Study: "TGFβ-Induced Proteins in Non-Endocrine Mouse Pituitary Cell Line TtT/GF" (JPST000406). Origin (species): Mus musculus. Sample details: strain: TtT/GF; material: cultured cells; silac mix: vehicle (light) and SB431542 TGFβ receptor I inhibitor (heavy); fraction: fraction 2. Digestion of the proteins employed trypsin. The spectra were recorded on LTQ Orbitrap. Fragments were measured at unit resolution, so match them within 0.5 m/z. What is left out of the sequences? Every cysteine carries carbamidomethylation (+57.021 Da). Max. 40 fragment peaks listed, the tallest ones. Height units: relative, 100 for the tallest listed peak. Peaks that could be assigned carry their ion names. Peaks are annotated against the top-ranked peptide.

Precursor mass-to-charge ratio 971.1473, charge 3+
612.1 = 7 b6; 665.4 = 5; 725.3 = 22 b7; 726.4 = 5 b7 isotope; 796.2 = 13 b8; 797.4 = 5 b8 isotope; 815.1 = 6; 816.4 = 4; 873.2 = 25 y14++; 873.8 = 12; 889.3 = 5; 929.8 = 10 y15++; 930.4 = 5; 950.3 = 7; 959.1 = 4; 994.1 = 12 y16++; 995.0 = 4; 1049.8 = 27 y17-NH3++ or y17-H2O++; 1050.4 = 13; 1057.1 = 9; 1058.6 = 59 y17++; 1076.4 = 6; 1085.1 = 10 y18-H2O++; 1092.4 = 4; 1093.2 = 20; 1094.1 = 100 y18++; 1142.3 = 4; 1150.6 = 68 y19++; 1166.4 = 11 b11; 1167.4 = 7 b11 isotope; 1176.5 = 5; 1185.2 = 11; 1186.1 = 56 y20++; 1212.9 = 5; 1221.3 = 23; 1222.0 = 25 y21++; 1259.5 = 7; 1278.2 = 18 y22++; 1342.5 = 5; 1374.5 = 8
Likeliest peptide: VEQIAAIAQELNELDYYDSHNVNTR[Label:13C(6)]
Confidence: 90%
Modifications: a heavy SILAC label on R25; Elemental formula: C119[13C]6H193N35O45; Calculated monoisotopic mass: 2910.4091 Da; Share of listed intensity explained: 74%; Cleavages seen: 9 of 24; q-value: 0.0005; Source protein: Alpha-actinin-4 (Actn4, P57780); Position in protein: 471-495; Protein's organism: Mus musculus; Residues the ladder does not order: V1-Q3, N12-R25